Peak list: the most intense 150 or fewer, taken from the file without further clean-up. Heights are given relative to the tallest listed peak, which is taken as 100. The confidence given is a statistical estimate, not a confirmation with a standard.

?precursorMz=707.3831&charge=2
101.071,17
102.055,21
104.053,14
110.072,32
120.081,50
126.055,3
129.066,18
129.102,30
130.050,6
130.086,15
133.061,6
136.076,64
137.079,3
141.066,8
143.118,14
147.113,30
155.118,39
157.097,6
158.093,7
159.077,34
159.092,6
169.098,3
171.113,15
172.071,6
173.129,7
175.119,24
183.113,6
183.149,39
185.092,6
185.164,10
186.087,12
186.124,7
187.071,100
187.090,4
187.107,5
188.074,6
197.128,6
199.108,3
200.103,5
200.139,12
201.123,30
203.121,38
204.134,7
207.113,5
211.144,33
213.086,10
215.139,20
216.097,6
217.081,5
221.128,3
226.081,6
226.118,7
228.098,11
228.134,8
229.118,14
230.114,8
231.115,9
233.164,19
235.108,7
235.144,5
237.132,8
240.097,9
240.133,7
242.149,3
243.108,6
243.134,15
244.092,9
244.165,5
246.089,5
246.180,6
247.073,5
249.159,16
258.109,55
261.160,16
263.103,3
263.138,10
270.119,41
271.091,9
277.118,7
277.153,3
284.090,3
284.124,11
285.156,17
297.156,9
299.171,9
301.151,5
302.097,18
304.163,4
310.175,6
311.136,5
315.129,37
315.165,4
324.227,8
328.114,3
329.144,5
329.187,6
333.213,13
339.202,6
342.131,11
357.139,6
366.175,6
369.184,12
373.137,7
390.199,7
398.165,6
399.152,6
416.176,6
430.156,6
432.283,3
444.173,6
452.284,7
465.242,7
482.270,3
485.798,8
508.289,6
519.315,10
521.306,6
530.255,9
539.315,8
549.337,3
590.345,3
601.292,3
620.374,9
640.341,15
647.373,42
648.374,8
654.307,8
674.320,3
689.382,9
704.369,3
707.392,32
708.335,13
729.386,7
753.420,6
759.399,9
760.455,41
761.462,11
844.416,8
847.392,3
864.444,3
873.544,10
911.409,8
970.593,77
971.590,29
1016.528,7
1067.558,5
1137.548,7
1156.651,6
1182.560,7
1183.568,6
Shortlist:
#1 DAAGEPIIGASVSVK - 99%
Mods: none
Elemental formula: C61H104N16O22
Theoretical neutral mass: 1412.7511 Da
Error: +0.4 ppm
Share of listed intensity explained: 36%
Observed mass: 1412.752 Da
Order taken from the database: D1-A2
What each peak is: 147.113 -> y1; 246.180 -> y2; 333.213 -> y3; 432.283 -> y4; 519.315 -> y5; 590.345 -> y6; 647.373 -> y7; 760.455 -> y8; 873.544 -> y9; 970.593 -> y10; 485.798 -> y10++; 1156.651 -> y12; 187.071 -> b2; 258.109 -> b3; 315.129 -> b4; 444.173 -> b5; 654.307 -> b7; 129.102 -> y1-H2O; 130.086 -> y1-NH3; 240.097 -> b3-H2O; 159.077 -> a2; 230.114 -> a3; 416.176 -> a5; 200.103 -> int. AAG; 216.097 -> int. GAS; 242.149 -> int. IGA; 284.124 -> int. GEP; 315.165 -> int. GASV; 324.227 -> int. PII; 329.144 -> int. AAGE; 452.284 -> int. PIIGA; 539.315 -> int. PIIGAS; 102.055 -> imm(E); 188.074 -> b2 isotope; 648.374 -> y7 isotope; 761.462 -> y8 isotope; 971.590 -> y10 isotope

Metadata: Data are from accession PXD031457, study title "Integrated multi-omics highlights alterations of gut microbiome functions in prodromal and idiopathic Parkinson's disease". Sample details: organism: human gut metagenome; material: feces. The proteins had been digested by trypsin. Spectra were acquired on Q Exactive HF.